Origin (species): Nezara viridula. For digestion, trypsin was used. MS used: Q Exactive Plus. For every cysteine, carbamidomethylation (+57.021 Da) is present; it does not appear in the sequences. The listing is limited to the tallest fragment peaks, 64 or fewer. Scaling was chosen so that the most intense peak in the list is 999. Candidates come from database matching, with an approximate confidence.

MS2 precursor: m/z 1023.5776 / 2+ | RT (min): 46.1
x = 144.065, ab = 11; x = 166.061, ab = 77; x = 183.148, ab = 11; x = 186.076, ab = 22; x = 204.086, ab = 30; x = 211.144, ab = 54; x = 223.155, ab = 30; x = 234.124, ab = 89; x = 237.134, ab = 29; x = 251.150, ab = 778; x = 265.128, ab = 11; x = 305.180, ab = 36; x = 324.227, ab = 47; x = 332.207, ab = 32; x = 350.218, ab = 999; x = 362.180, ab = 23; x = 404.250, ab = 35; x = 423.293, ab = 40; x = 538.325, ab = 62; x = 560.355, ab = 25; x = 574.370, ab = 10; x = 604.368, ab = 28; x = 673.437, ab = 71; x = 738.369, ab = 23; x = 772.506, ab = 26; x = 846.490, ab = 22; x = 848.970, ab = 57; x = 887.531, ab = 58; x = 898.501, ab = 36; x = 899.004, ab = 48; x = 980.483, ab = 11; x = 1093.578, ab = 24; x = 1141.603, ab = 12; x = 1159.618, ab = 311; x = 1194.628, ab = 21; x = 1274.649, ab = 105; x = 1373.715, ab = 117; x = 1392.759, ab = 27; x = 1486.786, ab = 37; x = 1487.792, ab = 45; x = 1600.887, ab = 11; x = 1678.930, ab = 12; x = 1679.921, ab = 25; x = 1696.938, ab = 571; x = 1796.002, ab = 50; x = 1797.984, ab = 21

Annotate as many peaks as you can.
y3+ +GTK 305.180; y4+ +V 404.250; y6+ +TV 604.368; y8+ +EI 846.490; y11+ +PSE 1159.618; y12+ +D 1274.649; y13+ +V 1373.715; y14+ +I 1486.786; y16+ +PL 1696.938; y16++ 848.970; y17+ +V 1796.002; y17++ 898.501; b2+ +IH 251.150; b3+ +V 350.218; b5+ +PL 560.355; b6+ +I 673.437; b7+ +V 772.506; b8+ +D 887.531; y11-H2O+ 1141.603; y16-H2O+ 1678.930; y16-NH3+ 1679.921; b3-H2O+ 332.207; a2+ 223.155; internal PL-CO 183.148; internal PL 211.144; internal HV 237.134; internal PLI 324.227; internal VPLI 423.293; internal PLIVD 538.325; y17++ 13C 899.004; y14+ 13C 1487.792

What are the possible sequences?
IHVPLIVDPSEEITVVGTK
Confidence: very high

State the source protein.
K Homology domain-containing protein (NEZAVI_LOCUS5212, A0A9P0H3T1), residues 157 to 175.